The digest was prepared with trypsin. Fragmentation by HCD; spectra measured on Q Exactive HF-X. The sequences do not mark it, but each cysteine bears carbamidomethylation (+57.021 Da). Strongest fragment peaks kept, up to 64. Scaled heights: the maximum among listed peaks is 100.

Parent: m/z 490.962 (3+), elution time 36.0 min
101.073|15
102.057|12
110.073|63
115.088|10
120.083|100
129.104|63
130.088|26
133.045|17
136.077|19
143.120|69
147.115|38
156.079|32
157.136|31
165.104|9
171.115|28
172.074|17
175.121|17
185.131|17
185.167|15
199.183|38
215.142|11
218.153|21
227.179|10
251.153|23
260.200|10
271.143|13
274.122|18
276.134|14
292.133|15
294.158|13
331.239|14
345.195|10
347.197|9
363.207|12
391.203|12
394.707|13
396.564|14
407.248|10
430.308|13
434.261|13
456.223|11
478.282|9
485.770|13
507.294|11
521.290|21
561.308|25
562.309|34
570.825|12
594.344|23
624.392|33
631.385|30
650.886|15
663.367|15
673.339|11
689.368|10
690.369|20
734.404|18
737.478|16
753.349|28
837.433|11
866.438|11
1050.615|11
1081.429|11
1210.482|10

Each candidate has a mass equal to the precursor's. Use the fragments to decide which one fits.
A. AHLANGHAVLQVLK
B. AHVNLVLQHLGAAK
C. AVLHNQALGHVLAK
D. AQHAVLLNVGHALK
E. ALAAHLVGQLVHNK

Candidate C: AVLHNQALGHVLAK. How many b and y ions does each candidate match? 2 for A, 2 for B, 14 for C, 5 for D and 2 for E.

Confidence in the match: 99%
Ions assigned: 143.120 a2 | 129.104 y1-H2O | 110.073 imm. H | 147.115 y1 | 562.309 b11-NH3++ | 624.392 y6 | 171.115 b2 | 130.088 y1-NH3 | 594.344 y11++ | 521.290 b10++ | 218.153 y2 | 734.404 b7 | 737.478 y7 | 663.367 b6 | 101.073 imm. Q | 650.886 y12++ | 396.564 y11+++ | 331.239 y3 | 430.308 y4 | 434.261 y12+++ | 294.158 int(GHV) | 570.825 b11++ | 1050.615 y10 | 407.248 int(LGHV)